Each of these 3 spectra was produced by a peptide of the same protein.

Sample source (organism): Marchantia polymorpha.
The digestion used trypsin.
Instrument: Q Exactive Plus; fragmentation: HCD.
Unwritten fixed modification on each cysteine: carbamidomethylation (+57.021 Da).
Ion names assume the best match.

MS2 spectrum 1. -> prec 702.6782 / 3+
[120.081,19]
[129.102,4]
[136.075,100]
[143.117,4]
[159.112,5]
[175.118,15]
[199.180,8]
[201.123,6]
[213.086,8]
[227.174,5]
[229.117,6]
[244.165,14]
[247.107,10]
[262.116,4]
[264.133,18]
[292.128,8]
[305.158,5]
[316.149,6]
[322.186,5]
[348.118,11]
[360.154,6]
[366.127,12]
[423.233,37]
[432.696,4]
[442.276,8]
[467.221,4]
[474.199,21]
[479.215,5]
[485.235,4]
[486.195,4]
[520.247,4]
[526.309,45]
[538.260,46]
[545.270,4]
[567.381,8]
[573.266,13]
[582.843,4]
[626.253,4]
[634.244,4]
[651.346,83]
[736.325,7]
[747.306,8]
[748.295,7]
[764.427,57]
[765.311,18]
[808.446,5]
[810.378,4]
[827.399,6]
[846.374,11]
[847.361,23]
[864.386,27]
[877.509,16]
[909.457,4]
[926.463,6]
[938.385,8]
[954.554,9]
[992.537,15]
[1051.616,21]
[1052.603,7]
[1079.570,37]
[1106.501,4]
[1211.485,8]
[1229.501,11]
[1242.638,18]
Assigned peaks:
y1: 175.118
y2: 322.186
y3: 423.233
y4: 538.260
y5: 651.346
y6: 764.427
y7: 877.509
y8: 992.537
y9: 1079.570
y10: 1242.638
b2: 292.128
b6: 765.311
b7: 864.386
b10: 1229.501
y2-17: 305.158
y4-18: 520.247
b4-18: 486.195
b5-17: 634.244
b6-18: 747.306
b6-17: 748.295
b7-18: 846.374
b7-17: 847.361
b10-18: 1211.485
a2: 264.133
int. LL-28: 199.180
int. DL-28: 201.123
int. PD: 213.086
int. LL: 227.174
int. DL: 229.117
int. FN: 262.116
int. SDL: 316.149
int. YSD-18: 348.118
int. PDF: 360.154
int. YSD: 366.127
int. PDFN: 474.199
int. YSDL: 479.215
int. PDFNV: 573.266
int. PDFNVY: 736.325
imm(F): 120.081
imm(Y): 136.075
Top candidate: QYPDFNVYSDLLIDTFR [99%]

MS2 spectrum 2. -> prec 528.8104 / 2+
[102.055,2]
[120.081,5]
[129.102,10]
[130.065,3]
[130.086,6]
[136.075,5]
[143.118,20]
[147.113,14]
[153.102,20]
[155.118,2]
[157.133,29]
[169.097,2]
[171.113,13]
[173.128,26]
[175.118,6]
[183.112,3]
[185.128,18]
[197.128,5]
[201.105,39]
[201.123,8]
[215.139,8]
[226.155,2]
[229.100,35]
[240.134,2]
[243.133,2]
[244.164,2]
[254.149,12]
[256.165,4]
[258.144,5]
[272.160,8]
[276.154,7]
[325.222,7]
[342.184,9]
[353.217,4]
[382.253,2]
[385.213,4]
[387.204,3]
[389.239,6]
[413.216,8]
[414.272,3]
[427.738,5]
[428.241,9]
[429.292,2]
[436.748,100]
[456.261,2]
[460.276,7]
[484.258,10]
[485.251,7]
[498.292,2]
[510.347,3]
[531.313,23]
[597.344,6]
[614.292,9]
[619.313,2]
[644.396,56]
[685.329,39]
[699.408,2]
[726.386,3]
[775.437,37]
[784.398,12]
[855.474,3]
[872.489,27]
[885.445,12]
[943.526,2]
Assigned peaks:
y1: 147.113
y2: 276.154
y3: 389.239
y4: 460.276
y5: 531.313
y6: 644.396
y7: 775.437
y8: 872.489
y8(2+): 436.748
y9: 943.526
b2: 185.128
b4: 413.216
b6: 597.344
y1-18: 129.102
y1-17: 130.086
y2-18: 258.144
a2: 157.133
int. AP: 169.097
int. PM-28: 201.105
int. LE-28: 215.139
int. PM: 229.100
int. LE: 243.133
int. IAA: 256.165
int. PMI: 342.184
int. MIAA: 387.204
int. PMIAA: 484.258
imm(E): 102.055
Top candidate: LAPMIAALEK [99%]

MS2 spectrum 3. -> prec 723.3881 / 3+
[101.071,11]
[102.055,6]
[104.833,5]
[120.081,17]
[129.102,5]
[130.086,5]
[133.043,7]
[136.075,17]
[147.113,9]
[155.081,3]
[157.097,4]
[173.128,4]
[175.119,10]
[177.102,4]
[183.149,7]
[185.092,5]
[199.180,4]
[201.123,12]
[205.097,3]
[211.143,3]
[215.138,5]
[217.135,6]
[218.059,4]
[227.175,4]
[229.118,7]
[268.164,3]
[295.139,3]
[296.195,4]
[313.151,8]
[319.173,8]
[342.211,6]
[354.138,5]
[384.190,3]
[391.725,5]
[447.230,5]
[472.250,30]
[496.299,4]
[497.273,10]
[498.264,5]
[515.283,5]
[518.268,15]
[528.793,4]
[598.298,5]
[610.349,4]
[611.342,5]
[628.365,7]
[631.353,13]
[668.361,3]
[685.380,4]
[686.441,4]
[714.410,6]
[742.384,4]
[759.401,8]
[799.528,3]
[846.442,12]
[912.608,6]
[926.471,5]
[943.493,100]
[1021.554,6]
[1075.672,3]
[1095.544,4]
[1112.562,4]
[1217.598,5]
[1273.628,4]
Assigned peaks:
y1: 175.119
y3: 319.173
y4: 447.230
y5: 518.268
y6: 631.353
y7: 759.401
y8: 846.442
y9: 943.493
y9(2+): 472.250
y10(2+): 528.793
y12: 1273.628
y14(2+): 742.384
b2: 201.123
b5: 515.283
b6: 628.365
b7: 685.380
y9-17: 926.471
b3-18: 296.195
b5-18: 497.273
b6-18: 610.349
b6-17: 611.342
b7-17: 668.361
b11-17: 1095.544
a2: 173.128
int. GP: 155.081
int. PS-28: 157.097
int. PL-28: 183.149
int. PS: 185.092
int. PL: 211.143
int. GC: 218.059
int. IGP: 268.164
int. PSQ-18: 295.139
int. PSQ: 313.151
imm(Q): 101.071
imm(C(cam)): 133.043
Top candidate: ISISNIGPLGCIPSQLAQGSR [99%]

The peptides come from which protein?
Uncharacterized protein (MARPO_0108s0018, A0A2R6WCU2).

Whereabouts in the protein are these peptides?
QYPDFNVYSDLLIDTFR (210-226), ISISNIGPLGCIPSQLAQGSR (240-260), LAPMIAALEK (279-288).

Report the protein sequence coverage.
48 of 387 residues, which is 12%.